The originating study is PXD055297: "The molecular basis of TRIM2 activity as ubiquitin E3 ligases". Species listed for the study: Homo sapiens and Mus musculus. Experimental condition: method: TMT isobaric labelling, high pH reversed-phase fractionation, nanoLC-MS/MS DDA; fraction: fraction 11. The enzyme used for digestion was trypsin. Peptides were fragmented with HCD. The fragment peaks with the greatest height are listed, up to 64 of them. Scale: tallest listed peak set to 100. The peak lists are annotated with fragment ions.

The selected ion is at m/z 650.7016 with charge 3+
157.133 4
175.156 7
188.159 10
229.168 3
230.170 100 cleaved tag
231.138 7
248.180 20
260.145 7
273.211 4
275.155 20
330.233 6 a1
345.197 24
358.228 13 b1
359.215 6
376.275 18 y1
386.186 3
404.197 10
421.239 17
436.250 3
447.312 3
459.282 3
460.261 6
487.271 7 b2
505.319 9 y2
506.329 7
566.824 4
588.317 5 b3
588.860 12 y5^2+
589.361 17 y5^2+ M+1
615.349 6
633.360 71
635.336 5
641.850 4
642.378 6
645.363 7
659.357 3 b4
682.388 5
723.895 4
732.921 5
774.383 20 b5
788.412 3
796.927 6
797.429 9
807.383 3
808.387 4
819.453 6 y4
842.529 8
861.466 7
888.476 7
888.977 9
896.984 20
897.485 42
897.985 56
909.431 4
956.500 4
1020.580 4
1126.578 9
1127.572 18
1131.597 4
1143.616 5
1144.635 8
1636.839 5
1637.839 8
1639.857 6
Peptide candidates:
* [+229.1629]-QETADK[+229.1629]WQEK[+229.1629]: very strong, 99%
PTMs: a TMT 6/10/11-plex tag on the N-terminus, a TMT 6/10/11-plex tag on K6 and a TMT 6/10/11-plex tag on K10
Molecular formula: C78[13C]12H143N18[15N]3O26
Precursor error: +0.2 ppm
Explained intensity: 29%
From protein: Spectrin beta chain (Sptbn2, Q68FG2)
Protein positions: 1996-2005
Taxon: Mus musculus
Residues the ladder does not order: W7-Q8